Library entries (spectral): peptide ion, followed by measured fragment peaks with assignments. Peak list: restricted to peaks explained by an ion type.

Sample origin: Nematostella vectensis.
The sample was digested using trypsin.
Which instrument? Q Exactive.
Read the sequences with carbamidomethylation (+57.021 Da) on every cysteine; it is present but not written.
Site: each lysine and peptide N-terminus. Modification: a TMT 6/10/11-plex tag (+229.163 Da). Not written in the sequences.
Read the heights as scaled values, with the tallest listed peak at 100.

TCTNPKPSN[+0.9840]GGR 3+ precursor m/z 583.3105
112.087 7 imm(R-NH3)
158.092 7 y1-NH3
175.118 18 y1
230.169 43 whole tag
272.134 5 y3-NH3
289.160 100 y3
303.221 5 a1
331.216 9 b1
386.176 5 y4-H2O
404.187 14 y4
491.247 5 b2
588.271 25 y6
592.293 7 b3
678.341 5 a4
706.335 22 b4
754.426 6 int. PKPSN[+0.9840]
1042.580 20 y8
1132.650 20 a6
1160.645 46 b6
1344.729 5 b8
1417.699 7 y11
1459.755 37 b9
P(correct): 99%